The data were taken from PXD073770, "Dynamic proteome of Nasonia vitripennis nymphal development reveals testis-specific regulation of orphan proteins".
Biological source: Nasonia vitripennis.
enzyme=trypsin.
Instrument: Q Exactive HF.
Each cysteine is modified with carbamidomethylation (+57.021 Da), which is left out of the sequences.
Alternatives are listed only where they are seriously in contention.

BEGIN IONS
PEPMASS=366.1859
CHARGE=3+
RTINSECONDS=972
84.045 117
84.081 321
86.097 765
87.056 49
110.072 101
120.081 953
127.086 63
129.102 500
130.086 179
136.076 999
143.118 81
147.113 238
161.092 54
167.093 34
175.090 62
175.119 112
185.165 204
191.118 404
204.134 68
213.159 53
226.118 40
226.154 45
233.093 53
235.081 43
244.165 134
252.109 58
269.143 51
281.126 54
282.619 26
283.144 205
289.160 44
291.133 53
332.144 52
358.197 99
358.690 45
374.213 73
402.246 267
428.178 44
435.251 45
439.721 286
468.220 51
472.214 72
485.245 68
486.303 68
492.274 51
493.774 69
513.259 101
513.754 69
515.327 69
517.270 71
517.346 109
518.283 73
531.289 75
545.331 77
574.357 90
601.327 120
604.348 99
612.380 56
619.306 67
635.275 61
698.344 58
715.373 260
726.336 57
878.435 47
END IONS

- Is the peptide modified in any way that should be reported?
  Modifications to report: none.

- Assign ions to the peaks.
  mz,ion
136.076,imm Y
120.081,imm F
129.102,y1-H2O
191.118,a2
84.081,imm K-NH3
439.721,y7(2+)
715.373,y6
147.113,y1
130.086,y1-NH3
244.165,y2
601.327,y5
513.259,y8(2+)
472.214,int NDKN
486.303,y4
698.344,y6-NH3
87.056,imm N
878.435,y7
226.154,y2-H2O

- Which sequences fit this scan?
  AFYNDKNPK, 99%
Probably co-isolated: KNNQPLLNR/3 at m/z 366.21, with y1 175.119, y2 289.160, y3 402.246, b4 485.245, y4 515.327, y5 612.380